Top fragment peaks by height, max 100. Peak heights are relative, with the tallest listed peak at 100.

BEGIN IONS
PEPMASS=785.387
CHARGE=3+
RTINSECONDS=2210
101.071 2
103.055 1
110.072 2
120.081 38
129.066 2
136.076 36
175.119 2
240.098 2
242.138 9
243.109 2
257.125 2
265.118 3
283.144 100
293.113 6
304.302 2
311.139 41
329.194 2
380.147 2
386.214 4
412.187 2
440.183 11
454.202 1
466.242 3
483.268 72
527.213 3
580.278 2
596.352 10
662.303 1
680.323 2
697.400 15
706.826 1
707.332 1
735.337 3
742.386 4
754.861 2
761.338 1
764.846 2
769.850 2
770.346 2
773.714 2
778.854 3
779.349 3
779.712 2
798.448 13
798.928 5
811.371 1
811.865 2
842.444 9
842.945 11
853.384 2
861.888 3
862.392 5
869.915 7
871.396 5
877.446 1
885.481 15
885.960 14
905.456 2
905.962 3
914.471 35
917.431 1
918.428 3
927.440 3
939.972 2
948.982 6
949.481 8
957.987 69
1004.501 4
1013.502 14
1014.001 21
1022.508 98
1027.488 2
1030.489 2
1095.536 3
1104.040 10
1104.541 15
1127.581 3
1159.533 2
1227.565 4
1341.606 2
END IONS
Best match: FYESGSSLRAENQSTTLPGPGR
ID confidence: 99%
PTMs: none; Formula: C100H156N30O36; Matched intensity: 92%; Bonds covered: 19 of 21; Protein match: Highly divergent homeobox (HDX, Q7Z353); Order not shown by the fragments: A10-E11, P20-G21
Labelled peaks: Q immonium 101.07; F immonium 120.08; Y immonium 136.08; y1 175.12; y5 2+ 242.14; int. NQ 243.11; int. YE-CO 265.12; a2 283.14; int. YE 293.11; b2 311.14; y3 329.19; int. YES 380.15; y4 386.21; a3 412.19; b3 440.18; y5-NH3 466.24; y5 483.27; b4 527.21; y6 596.35; b12-H2O 2+ 662.30; y7 697.40; b13 2+ 735.34; y14 2+ 742.39; b14-H2O 2+ 769.85; b14-NH3 2+ 770.35; b14 2+ 778.85; b14 2+ M+1 779.35; precursor-NH3 3+ 779.71; y8 798.45; y15 2+ 798.93; y16 2+ 842.44; y16 2+ M+1 842.95; y17-NH3 2+ 877.45; y9 885.48; y17 2+ 885.96; y18-NH3 2+ 905.96; y18 2+ 914.47; b17-H2O 2+ 927.44; y19-H2O 2+ 948.98; y19-NH3 2+ 949.48; y19 2+ 957.99; y20-H2O 2+ 1013.50; y20-NH3 2+ 1014.00; y20 2+ 1022.51; b9 1027.49; y21-NH3 2+ 1095.54; y21 2+ 1104.04; y21 2+ M+1 1104.54; y11 1127.58; b11 1227.57; b12 1341.61

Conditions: Biological source: Homo sapiens. The sample: strain: U2OS; material: cells; method: Q Exactive HF; fraction: F4. The proteins underwent trypsin digestion. Fragmentation | HCD.